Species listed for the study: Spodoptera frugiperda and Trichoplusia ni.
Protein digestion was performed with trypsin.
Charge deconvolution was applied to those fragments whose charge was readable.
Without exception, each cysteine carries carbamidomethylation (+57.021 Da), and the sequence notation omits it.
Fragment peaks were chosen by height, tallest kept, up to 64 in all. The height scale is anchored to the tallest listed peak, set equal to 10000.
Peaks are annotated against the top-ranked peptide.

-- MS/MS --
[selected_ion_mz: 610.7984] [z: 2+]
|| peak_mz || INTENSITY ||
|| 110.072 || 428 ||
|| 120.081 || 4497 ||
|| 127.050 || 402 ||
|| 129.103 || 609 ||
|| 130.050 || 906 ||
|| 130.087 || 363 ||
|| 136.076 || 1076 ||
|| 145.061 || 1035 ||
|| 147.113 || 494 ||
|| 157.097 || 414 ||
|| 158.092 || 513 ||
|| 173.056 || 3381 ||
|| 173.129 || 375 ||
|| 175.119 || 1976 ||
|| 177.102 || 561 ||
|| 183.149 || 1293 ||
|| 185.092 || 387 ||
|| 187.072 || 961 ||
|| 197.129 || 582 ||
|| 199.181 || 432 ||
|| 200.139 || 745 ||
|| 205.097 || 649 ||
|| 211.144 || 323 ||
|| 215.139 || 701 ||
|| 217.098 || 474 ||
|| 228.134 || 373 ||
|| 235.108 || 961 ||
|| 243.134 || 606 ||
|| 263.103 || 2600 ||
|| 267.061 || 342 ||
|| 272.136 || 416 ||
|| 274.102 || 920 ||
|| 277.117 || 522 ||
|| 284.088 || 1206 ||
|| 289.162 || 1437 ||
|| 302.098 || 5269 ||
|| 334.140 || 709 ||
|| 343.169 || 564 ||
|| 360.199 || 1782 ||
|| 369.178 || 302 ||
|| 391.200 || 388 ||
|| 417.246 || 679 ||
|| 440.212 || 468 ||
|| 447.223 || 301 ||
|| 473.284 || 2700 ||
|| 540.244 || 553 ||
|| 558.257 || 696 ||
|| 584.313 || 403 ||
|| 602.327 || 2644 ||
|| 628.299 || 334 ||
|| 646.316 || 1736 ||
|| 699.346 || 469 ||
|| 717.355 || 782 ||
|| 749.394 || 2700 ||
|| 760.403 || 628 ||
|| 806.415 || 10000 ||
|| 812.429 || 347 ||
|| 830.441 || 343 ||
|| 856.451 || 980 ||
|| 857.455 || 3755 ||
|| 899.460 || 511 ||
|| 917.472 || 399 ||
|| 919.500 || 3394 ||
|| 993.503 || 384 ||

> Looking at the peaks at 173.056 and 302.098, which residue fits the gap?
A gap of 129.042 fits glutamate (E), residue mass 129.043.

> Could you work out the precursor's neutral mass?
Multiplying (m/z − 1.00728) by 2 gives a neutral mass of 1219.582 Da.

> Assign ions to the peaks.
{"F immonium": 120.081, "a2": 145.061, "y1-NH3": 158.092, "b2": 173.056, "y1": 175.119, "int. GF-CO": 177.102, "int. GE": 187.072, "int. GF": 205.097, "int. EL-CO": 215.139, "int. EL": 243.134, "y3-NH3": 272.136, "a3": 274.102, "int. FE": 277.117, "b3-H2O": 284.088, "y3": 289.162, "b3": 302.098, "int. GFE": 334.140, "y4-NH3": 343.169, "y4": 360.199, "int. ELGF": 447.223, "y5": 473.284, "y6-H2O": 584.313, "y6": 602.327, "y7": 749.394, "y8": 806.415, "y9": 919.500}

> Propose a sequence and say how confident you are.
{"DGELGFELAGGR": "firm"}

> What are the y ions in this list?
y1, y3, y4, y5, y6, y7, y8 and y9.

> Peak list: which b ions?
b2 and b3.